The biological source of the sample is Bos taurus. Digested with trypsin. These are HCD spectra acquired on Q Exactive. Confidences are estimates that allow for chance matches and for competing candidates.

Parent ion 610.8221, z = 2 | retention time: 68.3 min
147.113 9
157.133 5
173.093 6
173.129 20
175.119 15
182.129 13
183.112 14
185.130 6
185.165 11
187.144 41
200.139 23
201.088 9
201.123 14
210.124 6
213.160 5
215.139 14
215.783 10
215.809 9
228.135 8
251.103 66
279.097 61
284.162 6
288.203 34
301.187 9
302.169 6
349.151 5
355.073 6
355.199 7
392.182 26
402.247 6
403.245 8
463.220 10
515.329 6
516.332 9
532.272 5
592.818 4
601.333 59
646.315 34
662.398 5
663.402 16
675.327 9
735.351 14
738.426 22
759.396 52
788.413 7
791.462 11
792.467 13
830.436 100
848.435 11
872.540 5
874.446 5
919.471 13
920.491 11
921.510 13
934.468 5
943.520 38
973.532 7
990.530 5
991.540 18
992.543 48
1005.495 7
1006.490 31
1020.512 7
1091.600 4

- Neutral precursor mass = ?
  The value is 1219.630 Da, the product of (m/z − 1.00728) and 2.

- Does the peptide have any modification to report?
  Yep: oxidation on M7.

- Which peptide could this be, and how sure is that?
    SLTAITM(+15.99)WPGK (very likely, 90%)

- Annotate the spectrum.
  147.113 → y1
173.129 → a2
183.112 → b2-H2O
201.123 → b2
284.162 → b3-H2O
301.187 → y3
302.169 → b3
355.199 → b4-H2O
735.351 → y6
848.435 → y7
919.471 → y8
1020.512 → y9
Probable co-eluting peptide: DYLALNEDLR, 2+, precursor 611.31. Ions: y1 175.119, b2 279.097, y2 288.203, b3 392.182, b4 463.220, y4 532.272, y5 646.315, y6 759.396, y7 830.436, y8 943.520